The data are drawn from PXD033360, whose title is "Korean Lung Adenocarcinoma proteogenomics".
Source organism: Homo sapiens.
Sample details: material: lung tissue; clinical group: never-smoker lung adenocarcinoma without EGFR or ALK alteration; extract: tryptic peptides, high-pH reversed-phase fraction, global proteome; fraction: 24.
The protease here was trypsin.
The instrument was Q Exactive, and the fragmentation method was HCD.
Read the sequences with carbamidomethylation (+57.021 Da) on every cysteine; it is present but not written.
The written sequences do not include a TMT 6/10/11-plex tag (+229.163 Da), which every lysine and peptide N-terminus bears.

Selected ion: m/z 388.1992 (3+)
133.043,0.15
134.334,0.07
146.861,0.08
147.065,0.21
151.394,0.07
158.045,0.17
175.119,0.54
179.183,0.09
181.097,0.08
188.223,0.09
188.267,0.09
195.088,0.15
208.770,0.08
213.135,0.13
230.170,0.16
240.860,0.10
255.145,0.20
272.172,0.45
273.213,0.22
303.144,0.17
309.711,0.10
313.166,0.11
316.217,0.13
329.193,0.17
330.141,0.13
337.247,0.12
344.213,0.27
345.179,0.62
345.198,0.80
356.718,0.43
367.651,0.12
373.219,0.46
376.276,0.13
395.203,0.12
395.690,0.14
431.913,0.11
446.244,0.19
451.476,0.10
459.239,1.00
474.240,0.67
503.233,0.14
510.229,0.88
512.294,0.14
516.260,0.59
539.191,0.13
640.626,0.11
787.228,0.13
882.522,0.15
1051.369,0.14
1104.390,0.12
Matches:
1. DECRTPR | 95%
PTMs: only the fixed ones | Formula: C43[13C]4H80N15[15N]O16S | Monoisotopic mass: 1161.5763 Da | Error: -0.5 ppm | Share of listed intensity explained: 39% | Cleavages seen: 5 of 6 | From protein: Mucin-5AC (MUC5AC, P98088) | Protein positions: 5072-5078 | Species: Homo sapiens | Order not shown by the fragments: C3-R4
Peak identities:
133.043,imm C(cam)
175.119,y1
230.170,whole tag
255.145,y2-NH3
272.172,y2
345.179,y5 2+
345.198,b1
373.219,y3
395.690,b4 2+
446.244,a2
474.240,b2
512.294,y4-NH3